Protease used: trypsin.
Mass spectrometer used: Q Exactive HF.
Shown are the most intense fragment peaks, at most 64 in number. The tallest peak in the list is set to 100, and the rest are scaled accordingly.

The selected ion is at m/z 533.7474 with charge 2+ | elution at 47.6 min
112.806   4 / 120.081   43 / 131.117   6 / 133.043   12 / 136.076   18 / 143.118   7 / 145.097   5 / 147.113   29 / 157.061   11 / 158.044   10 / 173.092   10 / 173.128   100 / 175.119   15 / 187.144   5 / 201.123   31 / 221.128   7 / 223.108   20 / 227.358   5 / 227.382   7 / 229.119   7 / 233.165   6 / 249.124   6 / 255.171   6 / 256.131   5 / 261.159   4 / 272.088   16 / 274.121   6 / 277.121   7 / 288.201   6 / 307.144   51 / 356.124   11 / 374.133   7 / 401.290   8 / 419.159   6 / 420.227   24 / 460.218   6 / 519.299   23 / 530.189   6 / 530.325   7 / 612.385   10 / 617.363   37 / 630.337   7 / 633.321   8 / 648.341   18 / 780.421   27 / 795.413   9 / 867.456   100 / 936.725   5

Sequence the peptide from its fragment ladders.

A precursor at m/z 533.7474 with charge 2+ means a neutral mass of 1065.480 Da.

y series, C-terminal residue first, counted from water plus a proton (19.018):
y1 147.113: +128.095 = K
y2 307.144: +160.031 = C(+57.02)
y3 420.227: +113.083 = L/I
y4 519.299: +99.072 = V
y5 648.341: +129.042 = E
y6 795.413: +147.072 = F
Whole peptide (MH+) minus the last y ion: 271.07 = a gap (residues unknown)

With a proton (1.007) as the starting point, the b ladder from the N-terminus reads:
b1 158.044: +157.037 = E with the terminal +27.99
b2 272.088: +114.044 = N
b3 419.159: +147.071 = F

This spectrum was matched to (+27.99)-ENFEVLC(+57.02)K, which has a computed mass of 1065.480 Da. The masses do not tell L from I, so that choice is not read from the ladders.

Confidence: good
Matched peaks:
307.144 y2
120.081 imm(F)
147.113 y1
420.227 y3
519.299 y4
648.341 y5
272.088 b2
133.043 imm(C(cam))
158.044 b1
795.413 y6
630.337 y5-H2O
419.159 b3
530.189 b4-H2O